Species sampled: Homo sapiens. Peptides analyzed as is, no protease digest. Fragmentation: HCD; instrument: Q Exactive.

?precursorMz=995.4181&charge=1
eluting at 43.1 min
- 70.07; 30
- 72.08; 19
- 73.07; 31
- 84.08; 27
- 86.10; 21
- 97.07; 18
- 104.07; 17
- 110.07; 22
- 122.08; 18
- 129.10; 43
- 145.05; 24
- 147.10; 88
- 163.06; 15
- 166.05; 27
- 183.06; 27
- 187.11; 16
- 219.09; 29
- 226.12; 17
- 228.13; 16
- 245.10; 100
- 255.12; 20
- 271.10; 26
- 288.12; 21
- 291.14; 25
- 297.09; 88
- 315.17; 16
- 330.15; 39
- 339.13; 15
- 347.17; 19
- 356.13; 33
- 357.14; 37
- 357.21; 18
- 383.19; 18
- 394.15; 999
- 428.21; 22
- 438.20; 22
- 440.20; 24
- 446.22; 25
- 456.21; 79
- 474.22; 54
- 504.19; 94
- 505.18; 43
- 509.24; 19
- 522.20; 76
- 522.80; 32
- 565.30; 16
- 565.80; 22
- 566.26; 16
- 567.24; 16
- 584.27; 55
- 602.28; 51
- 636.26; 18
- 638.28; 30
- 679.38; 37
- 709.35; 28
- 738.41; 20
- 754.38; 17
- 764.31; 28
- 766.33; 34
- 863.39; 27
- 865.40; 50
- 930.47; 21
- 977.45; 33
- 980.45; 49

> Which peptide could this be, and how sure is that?
GETSVQPMM(+15.99)
Match confidence: 90%
Not ruled out: GETSVQPM(+15.99)M 5%
Localization is not certain.

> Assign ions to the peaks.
{"y_1": 166.05, "y_2": 297.09, "y_3": 394.15, "y_4": 522.20, "b_3": 288.12, "b_5": 474.22, "b_6": 602.28, "y_3-64": 330.15, "y_4-18": 504.19, "y_4-17": 505.18, "b_4-18": 357.14, "b_5-18": 456.21, "b_6-18": 584.27, "a_5": 446.22, "internal SV": 187.11, "internal QP": 226.12, "internal VQ": 228.13, "internal SVQ": 315.17, "imm P": 70.07, "imm V": 72.08}

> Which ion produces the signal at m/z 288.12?
Identity of m/z 288.12: b_3 - the first 3 residues (GET), charge 1+.

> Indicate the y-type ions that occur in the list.
y1, y2, y3 and y4.

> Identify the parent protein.
Microprocessor complex subunit DGCR8 (DGCR8, Q8WYQ5), residues 277 to 285.

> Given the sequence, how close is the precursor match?
The theoretical m/z is 995.4172, which gives an error of +0.9 ppm.